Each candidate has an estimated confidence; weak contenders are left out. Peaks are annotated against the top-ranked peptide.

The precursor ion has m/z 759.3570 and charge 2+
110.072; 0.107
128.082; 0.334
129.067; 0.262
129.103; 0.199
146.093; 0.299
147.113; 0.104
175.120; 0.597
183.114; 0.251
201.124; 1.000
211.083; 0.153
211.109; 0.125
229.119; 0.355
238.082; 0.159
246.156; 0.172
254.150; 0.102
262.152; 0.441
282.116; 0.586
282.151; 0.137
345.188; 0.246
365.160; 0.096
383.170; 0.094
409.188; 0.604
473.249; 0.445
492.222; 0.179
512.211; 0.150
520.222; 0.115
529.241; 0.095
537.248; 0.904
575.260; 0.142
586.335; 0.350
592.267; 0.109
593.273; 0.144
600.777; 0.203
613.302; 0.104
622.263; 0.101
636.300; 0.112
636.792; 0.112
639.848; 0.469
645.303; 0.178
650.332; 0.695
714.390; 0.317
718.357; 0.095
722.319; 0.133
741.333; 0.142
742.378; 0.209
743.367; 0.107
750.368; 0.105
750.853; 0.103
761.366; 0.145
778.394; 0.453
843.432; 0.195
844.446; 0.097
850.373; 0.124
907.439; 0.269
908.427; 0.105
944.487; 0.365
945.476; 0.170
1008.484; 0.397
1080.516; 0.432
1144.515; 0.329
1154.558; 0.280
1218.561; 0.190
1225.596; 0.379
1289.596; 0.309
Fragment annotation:
175.120	y1
262.152	y2
409.188	y3
537.248	y4
650.332	y5
778.394	y6
907.439	y7
1008.484	y8
1218.561	y10
1289.596	y11
645.303	y11++
229.119	b2
345.188	y3-CH4SO
473.249	y4-CH4SO
520.222	y4-NH3
586.335	y5-CH4SO
714.390	y6-CH4SO
761.366	y6-NH3
843.432	y7-CH4SO
944.487	y8-CH4SO
1144.515	y9-NH3
1154.558	y10-CH4SO
600.777	y10-H2O++
1225.596	y11-CH4SO
613.302	y11-CH4SO++
636.300	y11-H2O++
636.792	y11-NH3++
211.109	b2-H2O
492.222	b5-H2O
593.273	b6-H2O
722.319	b7-H2O
850.373	b8-H2O
201.124	a2
129.067	internal-AG
211.083	internal-GH[+15.9949]
383.170	internal-AGH[+15.9949]T
512.211	internal-H[+15.9949]TEQ
110.072	Imm-H
Suggested sequence: EVAGH[+15.9949]TEQLQM[+15.9949]SR
How sure: 0.75
Observed mass: 1516.699 Da

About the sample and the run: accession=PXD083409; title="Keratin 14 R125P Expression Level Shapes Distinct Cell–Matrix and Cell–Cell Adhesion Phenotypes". Sample: Homo sapiens. Sample details: material: integrin adhesion complexes from keratinocytes; time: 72 h culture; extract: DTBP-crosslinked integrin adhesion complex isolation, in-gel trypsin digestion. The sample was digested using trypsin. Which instrument? Q Exactive HF.